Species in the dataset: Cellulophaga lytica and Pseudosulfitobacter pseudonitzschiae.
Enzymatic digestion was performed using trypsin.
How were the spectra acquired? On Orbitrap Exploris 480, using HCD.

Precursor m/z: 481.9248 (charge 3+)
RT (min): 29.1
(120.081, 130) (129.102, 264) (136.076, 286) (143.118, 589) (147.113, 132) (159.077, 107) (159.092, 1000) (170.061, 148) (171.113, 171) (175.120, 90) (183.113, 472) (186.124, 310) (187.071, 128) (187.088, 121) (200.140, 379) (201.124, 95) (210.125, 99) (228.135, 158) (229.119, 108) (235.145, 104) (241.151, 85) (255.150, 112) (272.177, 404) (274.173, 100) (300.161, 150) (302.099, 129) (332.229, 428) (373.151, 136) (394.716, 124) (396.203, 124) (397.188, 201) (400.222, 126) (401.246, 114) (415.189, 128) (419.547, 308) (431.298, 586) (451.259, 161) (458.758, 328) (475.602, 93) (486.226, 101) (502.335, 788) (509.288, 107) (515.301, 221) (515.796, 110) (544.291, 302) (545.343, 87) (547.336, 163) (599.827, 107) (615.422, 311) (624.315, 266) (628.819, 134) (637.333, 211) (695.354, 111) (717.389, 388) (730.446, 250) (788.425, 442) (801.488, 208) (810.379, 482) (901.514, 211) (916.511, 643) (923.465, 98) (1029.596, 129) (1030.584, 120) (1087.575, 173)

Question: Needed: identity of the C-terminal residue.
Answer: Arginine, i.e. R.

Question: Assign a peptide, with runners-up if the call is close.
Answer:
1. AVWGELAGDELKR [near certain, 99%]

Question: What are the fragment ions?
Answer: 175.120 y1+ | 545.343 y4+ | 717.389 y6+ | 788.425 y7+ | 394.716 y7++ | 901.514 y8+ | 451.259 y8++ | 1087.575 y10+ | 544.291 y10++ | 637.333 y11++ | 171.113 b2+ | 200.140 y3-NH3++ | 628.819 y11-NH3++ | 396.203 b4-H2O+ | 143.118 a2+ | 302.099 internal GDE | 373.151 internal WGE | 159.092 imm. W
Likely co-fragmented peptide: QVWIDADLAVGKK, charge 3, m/z 481.61; its peaks: 147.113 y1+ | 228.135 b2+ | 332.229 y3+ | 431.298 y4+ | 502.335 y5+ | 615.422 y6+ | 730.446 y7+ | 801.488 y8+ | 916.511 y9+ | 1029.596 y10+